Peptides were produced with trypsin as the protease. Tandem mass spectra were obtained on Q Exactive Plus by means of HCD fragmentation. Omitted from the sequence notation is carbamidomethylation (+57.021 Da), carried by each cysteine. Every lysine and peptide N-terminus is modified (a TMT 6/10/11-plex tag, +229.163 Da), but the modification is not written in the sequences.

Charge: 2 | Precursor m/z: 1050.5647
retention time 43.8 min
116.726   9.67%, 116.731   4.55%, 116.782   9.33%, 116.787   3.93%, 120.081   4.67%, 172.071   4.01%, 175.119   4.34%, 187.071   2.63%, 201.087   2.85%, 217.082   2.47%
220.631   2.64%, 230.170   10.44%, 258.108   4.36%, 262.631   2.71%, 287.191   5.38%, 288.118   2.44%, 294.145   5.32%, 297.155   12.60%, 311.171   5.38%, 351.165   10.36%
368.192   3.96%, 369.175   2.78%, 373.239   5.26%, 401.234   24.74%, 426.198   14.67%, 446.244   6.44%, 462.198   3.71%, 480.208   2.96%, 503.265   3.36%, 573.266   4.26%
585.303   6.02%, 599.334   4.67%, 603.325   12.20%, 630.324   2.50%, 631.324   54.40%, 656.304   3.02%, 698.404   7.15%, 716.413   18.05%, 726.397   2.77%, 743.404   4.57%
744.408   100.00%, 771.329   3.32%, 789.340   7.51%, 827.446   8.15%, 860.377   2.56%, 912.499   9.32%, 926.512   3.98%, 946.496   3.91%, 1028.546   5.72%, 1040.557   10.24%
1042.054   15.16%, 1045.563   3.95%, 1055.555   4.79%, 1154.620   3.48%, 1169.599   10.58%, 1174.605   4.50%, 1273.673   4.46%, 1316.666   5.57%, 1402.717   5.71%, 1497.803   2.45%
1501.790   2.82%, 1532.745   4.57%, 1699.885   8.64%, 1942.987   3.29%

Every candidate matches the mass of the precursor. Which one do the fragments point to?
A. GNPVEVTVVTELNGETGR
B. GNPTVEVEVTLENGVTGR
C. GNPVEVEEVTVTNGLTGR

B.

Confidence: 0.99
Fragment ions: 175.119 [y1+]; 230.170 [intact tag]; 287.191 [b1+]; 373.239 [a2+]; 401.234 [b2+]; 599.334 [b4+]; 603.325 [y6+]; 698.404 [b5+]; 827.446 [b6+]; 926.512 [b7+]; 946.496 [y9+]; 1042.054 [precursor-NH3++]; 1045.563 [y10+]; 1055.555 [b8+]; 1154.620 [b9+]; 1174.605 [y11+]; 1273.673 [y12+]; 1402.717 [y13+]; 1497.803 [b12+]; 1501.790 [y14+]; 1699.885 [y16+]